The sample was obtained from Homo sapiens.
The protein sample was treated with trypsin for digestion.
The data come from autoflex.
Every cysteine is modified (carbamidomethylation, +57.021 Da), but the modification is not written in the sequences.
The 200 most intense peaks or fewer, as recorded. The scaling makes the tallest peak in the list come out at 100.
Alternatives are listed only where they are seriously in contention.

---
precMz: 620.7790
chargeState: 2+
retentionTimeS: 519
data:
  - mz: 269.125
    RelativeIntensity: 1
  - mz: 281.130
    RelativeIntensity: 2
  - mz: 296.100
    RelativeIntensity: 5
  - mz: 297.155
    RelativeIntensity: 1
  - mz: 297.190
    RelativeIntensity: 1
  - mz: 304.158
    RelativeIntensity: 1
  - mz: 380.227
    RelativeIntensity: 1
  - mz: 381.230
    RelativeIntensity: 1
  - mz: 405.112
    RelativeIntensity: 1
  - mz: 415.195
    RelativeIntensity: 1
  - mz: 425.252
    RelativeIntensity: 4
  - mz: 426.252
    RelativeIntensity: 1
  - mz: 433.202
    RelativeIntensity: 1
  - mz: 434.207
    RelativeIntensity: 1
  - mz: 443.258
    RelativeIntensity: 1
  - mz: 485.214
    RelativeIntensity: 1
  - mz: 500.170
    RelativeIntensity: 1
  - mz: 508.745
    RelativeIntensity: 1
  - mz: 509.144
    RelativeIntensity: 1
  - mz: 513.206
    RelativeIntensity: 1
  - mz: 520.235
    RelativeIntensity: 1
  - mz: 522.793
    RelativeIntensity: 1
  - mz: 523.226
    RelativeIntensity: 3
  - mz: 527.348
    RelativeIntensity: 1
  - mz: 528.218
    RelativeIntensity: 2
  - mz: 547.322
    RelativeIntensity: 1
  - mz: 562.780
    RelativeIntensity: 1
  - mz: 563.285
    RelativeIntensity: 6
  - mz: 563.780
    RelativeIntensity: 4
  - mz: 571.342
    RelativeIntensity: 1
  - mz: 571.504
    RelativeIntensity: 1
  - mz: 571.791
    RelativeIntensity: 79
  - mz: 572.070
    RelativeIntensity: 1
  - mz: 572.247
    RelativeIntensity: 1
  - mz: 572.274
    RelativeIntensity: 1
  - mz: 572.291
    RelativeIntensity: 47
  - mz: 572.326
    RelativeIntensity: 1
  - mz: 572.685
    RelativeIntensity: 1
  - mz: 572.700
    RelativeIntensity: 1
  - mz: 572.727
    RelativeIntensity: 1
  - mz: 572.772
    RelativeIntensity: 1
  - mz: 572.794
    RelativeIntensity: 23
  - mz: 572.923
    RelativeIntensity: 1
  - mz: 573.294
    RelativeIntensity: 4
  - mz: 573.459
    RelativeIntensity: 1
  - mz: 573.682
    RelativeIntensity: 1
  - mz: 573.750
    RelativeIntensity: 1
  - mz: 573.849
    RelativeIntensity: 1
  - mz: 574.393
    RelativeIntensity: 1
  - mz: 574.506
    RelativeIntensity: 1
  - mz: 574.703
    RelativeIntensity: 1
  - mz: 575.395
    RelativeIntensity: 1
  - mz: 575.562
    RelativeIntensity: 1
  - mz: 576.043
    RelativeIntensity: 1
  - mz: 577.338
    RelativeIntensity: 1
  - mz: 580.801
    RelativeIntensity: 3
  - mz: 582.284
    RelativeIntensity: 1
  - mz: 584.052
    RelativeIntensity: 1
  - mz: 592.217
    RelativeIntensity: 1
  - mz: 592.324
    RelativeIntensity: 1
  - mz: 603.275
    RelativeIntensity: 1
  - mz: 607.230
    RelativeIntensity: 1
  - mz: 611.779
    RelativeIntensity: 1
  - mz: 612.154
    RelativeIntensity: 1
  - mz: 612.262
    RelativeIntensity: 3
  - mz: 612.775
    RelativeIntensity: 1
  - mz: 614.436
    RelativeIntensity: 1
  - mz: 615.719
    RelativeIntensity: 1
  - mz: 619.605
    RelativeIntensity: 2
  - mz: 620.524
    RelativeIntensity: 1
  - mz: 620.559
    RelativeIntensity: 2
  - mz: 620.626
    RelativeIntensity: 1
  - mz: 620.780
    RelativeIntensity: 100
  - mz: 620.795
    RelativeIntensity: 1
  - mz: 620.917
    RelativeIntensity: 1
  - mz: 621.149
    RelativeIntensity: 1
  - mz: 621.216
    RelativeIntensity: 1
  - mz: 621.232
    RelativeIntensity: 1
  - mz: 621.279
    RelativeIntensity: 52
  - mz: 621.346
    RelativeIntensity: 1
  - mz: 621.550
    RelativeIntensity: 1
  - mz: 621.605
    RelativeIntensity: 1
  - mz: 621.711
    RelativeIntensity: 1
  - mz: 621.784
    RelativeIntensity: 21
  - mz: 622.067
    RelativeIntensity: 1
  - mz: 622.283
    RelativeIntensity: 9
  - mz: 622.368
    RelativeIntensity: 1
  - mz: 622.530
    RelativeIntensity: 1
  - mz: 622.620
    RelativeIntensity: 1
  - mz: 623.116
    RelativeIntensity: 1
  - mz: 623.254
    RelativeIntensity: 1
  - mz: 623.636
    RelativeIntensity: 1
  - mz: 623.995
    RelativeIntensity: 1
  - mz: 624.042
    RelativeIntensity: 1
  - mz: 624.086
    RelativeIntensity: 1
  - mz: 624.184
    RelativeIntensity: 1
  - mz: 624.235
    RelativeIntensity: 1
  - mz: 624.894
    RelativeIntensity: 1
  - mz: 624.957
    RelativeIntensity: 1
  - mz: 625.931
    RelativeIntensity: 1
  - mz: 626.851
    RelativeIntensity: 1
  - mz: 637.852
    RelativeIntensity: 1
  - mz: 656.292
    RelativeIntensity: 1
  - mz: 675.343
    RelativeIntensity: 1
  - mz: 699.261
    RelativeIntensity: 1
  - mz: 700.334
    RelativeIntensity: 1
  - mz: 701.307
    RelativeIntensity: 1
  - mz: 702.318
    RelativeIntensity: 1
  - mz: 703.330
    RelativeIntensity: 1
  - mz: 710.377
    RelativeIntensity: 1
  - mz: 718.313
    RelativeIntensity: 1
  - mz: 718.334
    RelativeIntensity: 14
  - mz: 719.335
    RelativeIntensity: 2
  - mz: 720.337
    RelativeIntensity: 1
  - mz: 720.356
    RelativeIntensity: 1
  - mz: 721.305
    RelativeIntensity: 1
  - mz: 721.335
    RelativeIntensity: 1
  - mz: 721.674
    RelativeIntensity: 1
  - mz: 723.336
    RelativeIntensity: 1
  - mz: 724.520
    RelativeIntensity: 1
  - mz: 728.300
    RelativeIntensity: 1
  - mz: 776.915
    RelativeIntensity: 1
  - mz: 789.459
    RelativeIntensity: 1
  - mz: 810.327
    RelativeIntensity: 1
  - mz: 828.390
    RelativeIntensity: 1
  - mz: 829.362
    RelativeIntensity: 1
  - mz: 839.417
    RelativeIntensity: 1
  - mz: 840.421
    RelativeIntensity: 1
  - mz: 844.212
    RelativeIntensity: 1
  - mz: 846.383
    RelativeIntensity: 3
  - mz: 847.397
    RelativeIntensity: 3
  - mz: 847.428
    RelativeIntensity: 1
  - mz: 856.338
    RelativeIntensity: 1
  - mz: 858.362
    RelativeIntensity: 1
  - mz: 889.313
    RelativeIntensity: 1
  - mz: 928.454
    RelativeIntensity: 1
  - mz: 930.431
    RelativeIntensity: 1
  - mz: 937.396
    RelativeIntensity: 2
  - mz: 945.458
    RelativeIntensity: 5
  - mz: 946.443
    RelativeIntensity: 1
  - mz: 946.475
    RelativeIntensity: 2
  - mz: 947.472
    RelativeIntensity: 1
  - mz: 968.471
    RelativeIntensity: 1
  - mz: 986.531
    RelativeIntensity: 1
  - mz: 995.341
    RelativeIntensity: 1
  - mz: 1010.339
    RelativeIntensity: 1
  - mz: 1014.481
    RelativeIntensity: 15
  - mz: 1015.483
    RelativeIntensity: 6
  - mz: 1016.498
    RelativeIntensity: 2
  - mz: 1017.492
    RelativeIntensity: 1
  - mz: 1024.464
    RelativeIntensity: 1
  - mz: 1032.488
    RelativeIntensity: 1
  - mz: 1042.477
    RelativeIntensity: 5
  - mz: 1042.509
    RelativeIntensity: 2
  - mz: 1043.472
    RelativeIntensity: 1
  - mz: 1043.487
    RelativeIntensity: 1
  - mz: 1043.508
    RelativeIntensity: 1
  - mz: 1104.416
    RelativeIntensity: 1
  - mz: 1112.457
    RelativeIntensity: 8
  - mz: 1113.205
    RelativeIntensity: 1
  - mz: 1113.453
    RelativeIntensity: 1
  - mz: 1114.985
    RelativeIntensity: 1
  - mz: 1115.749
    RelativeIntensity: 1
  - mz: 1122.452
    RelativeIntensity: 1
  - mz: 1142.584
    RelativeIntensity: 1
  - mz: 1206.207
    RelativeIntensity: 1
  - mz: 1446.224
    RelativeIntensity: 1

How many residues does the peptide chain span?
Its length is 10 residues.

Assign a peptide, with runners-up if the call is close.
KS(+79.97)VQPTSEER
ID confidence: 0.99

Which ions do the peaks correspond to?
precursor²⁺ at 620.780 | precursor-H3PO4²⁺ at 571.791 | y9-H3PO4 at 1014.481 | y6 at 718.334 | y9 at 1112.457 | y9-H3PO4+i at 1015.483 | y8 at 945.458 | b2 at 296.100 | b4-H3PO4 at 425.252 | y7 at 846.383 | b4 at 523.226 | precursor-NH3²⁺ at 612.262 | y6+i at 719.335 | b8 at 937.396 | y4 at 520.235 | b8-H3PO4 at 839.417 | precursor-H2O²⁺ at 611.779 | b9-H3PO4 at 968.471 | y6+2i at 720.337 | y3-H2O at 415.195 | b7-H3PO4 at 710.377 | b4-H3PO4+i at 426.252 | b3-H3PO4 at 297.190 | b8-H3PO4+i at 840.421 | y9+i at 1113.453 | y6+3i at 721.335 | y2 at 304.158 | y6-NH3 at 701.307 | y7-H2O at 828.390 | y7-NH3 at 829.362 | y3 at 433.202 | y5-H2O at 603.275

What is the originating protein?
Septin-9 (SEPTIN9, Q9UHD8), residues 326 to 335.

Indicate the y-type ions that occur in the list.
y2, y3, y4, y6, y7, y8 and y9.

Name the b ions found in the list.
b2, b4 and b8.

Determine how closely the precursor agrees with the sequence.
m/z calculated: 620.7821. Resulting error: -5.0 ppm.